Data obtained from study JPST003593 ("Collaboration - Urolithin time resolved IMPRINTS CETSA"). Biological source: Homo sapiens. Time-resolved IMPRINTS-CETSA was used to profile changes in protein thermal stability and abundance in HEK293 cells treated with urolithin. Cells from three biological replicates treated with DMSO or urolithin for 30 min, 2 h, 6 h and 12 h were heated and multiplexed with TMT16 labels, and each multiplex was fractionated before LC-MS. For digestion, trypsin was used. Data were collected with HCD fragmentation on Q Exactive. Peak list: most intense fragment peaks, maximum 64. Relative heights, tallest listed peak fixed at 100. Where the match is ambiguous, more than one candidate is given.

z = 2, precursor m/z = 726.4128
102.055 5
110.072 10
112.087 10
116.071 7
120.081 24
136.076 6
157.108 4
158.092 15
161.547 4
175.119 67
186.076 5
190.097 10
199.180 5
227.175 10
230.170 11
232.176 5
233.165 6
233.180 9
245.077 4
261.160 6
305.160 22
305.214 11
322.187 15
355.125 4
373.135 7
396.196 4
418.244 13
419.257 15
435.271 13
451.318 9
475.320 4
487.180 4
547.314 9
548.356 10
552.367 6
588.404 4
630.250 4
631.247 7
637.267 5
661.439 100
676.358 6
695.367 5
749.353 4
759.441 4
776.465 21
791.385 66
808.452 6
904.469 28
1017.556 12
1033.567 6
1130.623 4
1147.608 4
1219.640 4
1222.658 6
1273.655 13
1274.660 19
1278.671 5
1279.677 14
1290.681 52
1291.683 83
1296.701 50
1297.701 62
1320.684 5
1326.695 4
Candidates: {"(+304.21)-NQEDIILFR": "very high, 99%"}
Modified residues: a TMTpro tag on the N-terminus; Formula: C59[13C]7H107N15[15N]2O19; Calculated mass: 1450.8105 Da; Error: +0.4 ppm; Share of listed intensity explained: 53%; Cleavages seen: 8 of 8; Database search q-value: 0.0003; Protein match: Regulator of nonsense transcripts 3B (UPF3B, Q9BZI7); Protein positions: 103-111; Taxon: Homo sapiens; Observed mass: 1450.811 Da
Assignments:
* 102.06 = imm(E)
* 112.09 = imm(R-NH3)
* 120.08 = imm(F)
* 157.11 = y1-H2O
* 158.09 = y1-NH3
* 175.12 = y1
* 199.18 = int. II-CO
* 227.18 = int. II
* 233.17 = int. LF-CO
* 245.08 = int. ED
* 261.16 = int. LF
* 305.16 = y2-NH3
* 305.21 = tag ion
* 322.19 = y2
* 355.13 = int. QED-H2O
* 373.14 = int. QED
* 418.24 = y3-NH3
* 419.26 = b1
* 435.27 = y3
* 547.31 = b2
* 548.36 = y4
* 661.44 = y5
* 676.36 = b3
* 759.44 = y6-NH3
* 776.47 = y6
* 791.39 = b4
* 904.47 = b5
* 1017.56 = b6
* 1033.57 = y8